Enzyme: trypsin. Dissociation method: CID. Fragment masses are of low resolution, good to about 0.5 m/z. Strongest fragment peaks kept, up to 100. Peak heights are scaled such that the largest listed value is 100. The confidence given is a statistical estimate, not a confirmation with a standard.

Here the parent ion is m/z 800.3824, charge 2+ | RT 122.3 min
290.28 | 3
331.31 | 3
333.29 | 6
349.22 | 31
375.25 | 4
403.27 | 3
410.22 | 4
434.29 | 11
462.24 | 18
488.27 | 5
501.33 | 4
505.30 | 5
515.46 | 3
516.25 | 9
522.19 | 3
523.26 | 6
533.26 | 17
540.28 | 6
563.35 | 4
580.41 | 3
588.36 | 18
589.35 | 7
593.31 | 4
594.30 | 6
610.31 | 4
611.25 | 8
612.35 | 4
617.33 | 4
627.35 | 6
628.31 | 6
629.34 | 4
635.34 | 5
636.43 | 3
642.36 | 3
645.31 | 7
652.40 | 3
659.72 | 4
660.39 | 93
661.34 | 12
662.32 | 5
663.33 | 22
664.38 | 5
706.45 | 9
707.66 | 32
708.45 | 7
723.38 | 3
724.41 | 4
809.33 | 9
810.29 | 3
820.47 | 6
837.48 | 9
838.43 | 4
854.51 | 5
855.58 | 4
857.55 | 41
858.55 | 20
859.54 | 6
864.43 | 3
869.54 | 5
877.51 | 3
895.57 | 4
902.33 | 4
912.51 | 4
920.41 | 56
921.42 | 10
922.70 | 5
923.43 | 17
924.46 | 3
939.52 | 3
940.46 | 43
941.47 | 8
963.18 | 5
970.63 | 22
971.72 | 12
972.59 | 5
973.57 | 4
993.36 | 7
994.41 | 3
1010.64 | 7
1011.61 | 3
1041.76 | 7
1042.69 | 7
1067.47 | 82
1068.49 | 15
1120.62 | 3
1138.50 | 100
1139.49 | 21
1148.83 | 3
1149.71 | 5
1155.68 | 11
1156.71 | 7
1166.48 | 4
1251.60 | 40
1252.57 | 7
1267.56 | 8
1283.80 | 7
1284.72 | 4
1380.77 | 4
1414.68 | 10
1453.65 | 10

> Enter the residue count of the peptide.
The peptide is 13 residues long.

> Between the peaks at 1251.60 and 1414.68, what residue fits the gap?
Here the gap is 163.08, a match for tyrosine (Y) with its residue mass of 163.06.

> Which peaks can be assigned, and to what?
333.29 → y2+
349.22 → b3+
434.29 → y3+
462.24 → b4+
505.30 → a5+
516.25 → b5-NH3+
533.26 → b5+
563.35 → y4+
642.36 → y5-H2O+
652.40 → a6+
660.39 → y5+
661.34 → y5+ isotope
663.33 → b6-NH3+
664.38 → b6-NH3+ isotope
707.66 → y11++
809.33 → b7+
810.29 → b7+ isotope
902.33 → y7-H2O+
920.41 → y7+
921.42 → y7+ isotope
923.43 → b8-NH3+
924.46 → b8-NH3+ isotope
940.46 → b8+
941.47 → b8+ isotope
1067.47 → y8+
1068.49 → y8+ isotope
1138.50 → y9+
1139.49 → y9+ isotope
1166.48 → b10+
1251.60 → y10+
1252.57 → y10+ isotope
1267.56 → b11+
1414.68 → y11+
1453.65 → b12+

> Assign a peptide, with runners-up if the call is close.
NAYIAFEMPETWK
Probability correct: 99%

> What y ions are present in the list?
y2, y3, y4, y5, y7, y8, y9, y10 and y11.

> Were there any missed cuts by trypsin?
None were missed.

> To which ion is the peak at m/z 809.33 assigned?
The peak at m/z 809.33 is the ion b7+, which here means the first 7 residues (NAYIAFE), charge 1+.

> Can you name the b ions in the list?
b3, b4, b5, b7, b8, b10, b11 and b12.